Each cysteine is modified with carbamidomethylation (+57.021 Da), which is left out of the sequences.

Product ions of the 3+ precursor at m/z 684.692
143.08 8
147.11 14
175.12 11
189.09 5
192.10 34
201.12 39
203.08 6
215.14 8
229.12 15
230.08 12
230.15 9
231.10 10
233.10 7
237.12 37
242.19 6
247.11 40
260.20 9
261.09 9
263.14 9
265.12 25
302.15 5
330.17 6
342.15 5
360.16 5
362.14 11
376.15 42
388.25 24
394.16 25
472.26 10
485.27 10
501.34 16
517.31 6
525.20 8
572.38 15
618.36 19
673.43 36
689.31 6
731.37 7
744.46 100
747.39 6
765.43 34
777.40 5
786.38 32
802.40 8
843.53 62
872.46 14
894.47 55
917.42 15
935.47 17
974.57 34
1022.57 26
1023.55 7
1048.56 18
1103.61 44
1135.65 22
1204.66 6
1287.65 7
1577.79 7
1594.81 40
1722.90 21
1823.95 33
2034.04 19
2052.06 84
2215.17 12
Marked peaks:
175.12 y1 +R
517.31 y4 +QTL
618.36 y5 +T
765.43 y6 +F
894.47 y7 +E
1022.57 y8 +K
1135.65 y9 +L
747.39 y12(2+) +END
1594.81 y13 +T
1722.90 y14 +K
1823.95 y15 +T
229.12 b2 +DL
330.17 b3 +T
802.40 b7
917.42 b8 +D
1287.65 b11 +LKE
1577.79 y13-NH3
201.12 a2
2052.06 precursor
Peptide call: DLTKTENDLKEFTQTLR
Reliability: secure
Other candidates: none in contention
Modified residues: none
Chemical formula: C88H146N24O32
Calculated monoisotopic mass: 2051.0535 Da
Share of listed intensity explained: 35%
Backbone bonds with an ion: 12 of 16
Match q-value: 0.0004
From protein: Uncharacterized protein (NEMVEDRAFT_v1g244297, A7SCG8)
Protein positions: 355-371
Measured neutral mass: 2051.054 Da

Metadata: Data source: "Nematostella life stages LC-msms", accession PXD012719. The specimen is from Nematostella vectensis. Proteolytic enzyme: trypsin. Spectra were acquired on Q Exactive. The software merged each recognised isotope cluster into one peak at charge 1.